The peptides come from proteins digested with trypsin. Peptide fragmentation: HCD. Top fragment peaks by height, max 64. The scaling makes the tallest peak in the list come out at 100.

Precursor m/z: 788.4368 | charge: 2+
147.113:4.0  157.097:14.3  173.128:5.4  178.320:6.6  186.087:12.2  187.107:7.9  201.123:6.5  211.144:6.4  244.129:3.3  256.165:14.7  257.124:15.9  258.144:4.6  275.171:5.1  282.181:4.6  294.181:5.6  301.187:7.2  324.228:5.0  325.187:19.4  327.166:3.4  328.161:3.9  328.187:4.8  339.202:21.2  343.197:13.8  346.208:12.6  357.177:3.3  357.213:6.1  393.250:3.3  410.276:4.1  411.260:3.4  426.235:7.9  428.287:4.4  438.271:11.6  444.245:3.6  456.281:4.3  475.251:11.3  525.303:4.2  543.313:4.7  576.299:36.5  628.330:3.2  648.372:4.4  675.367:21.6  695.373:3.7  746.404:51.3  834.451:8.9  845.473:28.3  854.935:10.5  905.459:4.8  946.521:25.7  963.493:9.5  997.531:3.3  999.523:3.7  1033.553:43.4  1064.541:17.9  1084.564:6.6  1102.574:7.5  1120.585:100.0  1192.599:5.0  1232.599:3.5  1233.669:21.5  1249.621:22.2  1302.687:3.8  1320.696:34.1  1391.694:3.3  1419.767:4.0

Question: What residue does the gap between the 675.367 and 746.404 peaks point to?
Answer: The distance between the peaks is 71.037, which fits the residue mass of alanine (A), 71.037.

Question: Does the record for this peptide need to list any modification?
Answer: No.

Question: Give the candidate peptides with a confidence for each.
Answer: GVVSLSSTVAVTEAQK
Conf.: 0.99
Close rivals: none close

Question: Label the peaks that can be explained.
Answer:
| m/z | ion |
|---|---|
| 147.11 | y1 |
| 157.10 | b2 |
| 173.13 | SL-CO internal |
| 187.11 | VS internal |
| 201.12 | SL internal |
| 256.17 | b3 |
| 258.14 | y2-NH3 |
| 275.17 | y2 |
| 325.19 | b4-H2O |
| 343.20 | b4 |
| 346.21 | y3 |
| 428.29 | a5 |
| 438.27 | b5-H2O |
| 456.28 | b5 |
| 475.25 | y4 |
| 525.30 | b6-H2O |
| 543.31 | b6 |
| 576.30 | y5 |
| 675.37 | y6 |
| 746.40 | y7 |
| 845.47 | y8 |
| 946.52 | y9 |
| 1033.55 | y10 |
| 1102.57 | y11-H2O |
| 1120.59 | y11 |
| 1233.67 | y12 |
| 1302.69 | y13-H2O |
| 1320.70 | y13 |
| 1419.77 | y14 |
Likely interfering peptide: ANAAGQTEWTFVGPK [z=2] - b2 186.09, b3 257.12, y3 301.19, b4 328.16, y6 648.37, y7 834.45, y8 963.49, y9 1064.54, y10 1192.60, y11 1249.62, y13 1391.69